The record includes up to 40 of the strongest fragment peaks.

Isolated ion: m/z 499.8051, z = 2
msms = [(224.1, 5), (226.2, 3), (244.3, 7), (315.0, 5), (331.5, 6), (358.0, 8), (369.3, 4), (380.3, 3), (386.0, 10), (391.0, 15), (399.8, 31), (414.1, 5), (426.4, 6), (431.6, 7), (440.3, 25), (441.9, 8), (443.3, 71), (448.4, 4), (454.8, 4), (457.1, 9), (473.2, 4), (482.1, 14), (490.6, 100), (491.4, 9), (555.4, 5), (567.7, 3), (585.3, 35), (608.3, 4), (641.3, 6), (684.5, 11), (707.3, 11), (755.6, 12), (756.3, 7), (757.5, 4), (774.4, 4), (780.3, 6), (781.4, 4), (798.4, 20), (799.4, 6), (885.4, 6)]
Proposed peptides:
  ISNVKVNPK: 99%
Modified residues: none | Elemental formula: C44H79N13O13 | Monoisotopic mass: 997.5920 Da | Intensity explained: 71% | Backbone bonds with an ion: 7 of 8 | Protein match: Peptidylprolyl isomerase domain and WD repeat-containing protein 1 (PPWD1, Q96BP3) | Position in protein: 622-630 | Taxon: Homo sapiens
Interpreted peaks: 244.3: y2 | 358.0: y3 | 457.1: y4 | 585.3: y5 | 684.5: y6 | 798.4: y7 | 399.8: y7 2+ | 885.4: y8 | 443.3: y8 2+ | 315.0: b3 | 414.1: b4 | 641.3: b6 | 755.6: b7 | 226.2: y2-H2O | 440.3: y4-NH3 | 490.6: precursor-H2O 2+ | 799.4: y7 13C

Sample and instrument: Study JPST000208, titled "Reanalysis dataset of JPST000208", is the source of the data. Species sampled: Homo sapiens. Recorded for this sample: material: cultured cells; health: colorectal cancer; mixed cell lines: SW480 (non-metastatic) and SW620 (metastatic). Digested with trypsin. The data come from LTQ Orbitrap Velos. Low-resolution MS/MS; allow 0.5 m/z on fragment masses.